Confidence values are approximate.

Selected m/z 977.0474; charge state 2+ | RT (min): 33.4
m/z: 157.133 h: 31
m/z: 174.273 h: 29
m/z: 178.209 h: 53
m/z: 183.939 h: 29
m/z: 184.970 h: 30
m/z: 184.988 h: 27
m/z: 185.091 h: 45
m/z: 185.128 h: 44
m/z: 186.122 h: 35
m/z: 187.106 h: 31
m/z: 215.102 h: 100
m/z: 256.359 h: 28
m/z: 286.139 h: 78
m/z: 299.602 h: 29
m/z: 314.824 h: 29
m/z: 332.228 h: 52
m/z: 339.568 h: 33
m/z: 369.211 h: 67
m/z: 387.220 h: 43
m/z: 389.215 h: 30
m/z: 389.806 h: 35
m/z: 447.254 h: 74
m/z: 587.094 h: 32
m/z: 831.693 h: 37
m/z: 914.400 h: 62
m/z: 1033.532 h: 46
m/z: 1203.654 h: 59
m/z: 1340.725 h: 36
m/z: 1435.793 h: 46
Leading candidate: AITTILHGLTGEVTVN[+0.9840]GKK [0.90]
Chemical formula: C86H149N23O28 | Precursor error: -7.2 ppm | Cleavages seen: 5 of 18 | Protein: Copper-containing nitrite reductase (Fjoh_2418, A5FH74) | Location: 419-437 | Organism: Flavobacterium johnsoniae
Peak labels: 332.23 y3; 447.25 y4; 1203.65 y12; 185.13 b2; 387.22 b4; 1435.79 y14-H2O; 369.21 b4-H2O; 157.13 a2; 286.14 int. GEV

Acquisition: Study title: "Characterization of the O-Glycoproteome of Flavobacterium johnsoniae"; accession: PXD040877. The specimen is from Flavobacterium johnsoniae UW101. Conditions of this sample: strain: UW101; material: soluble fraction; extract: SDS-PAGE gel bands, trypsin digest. The protease here was trypsin. Spectra from Orbitrap Fusion Lumos.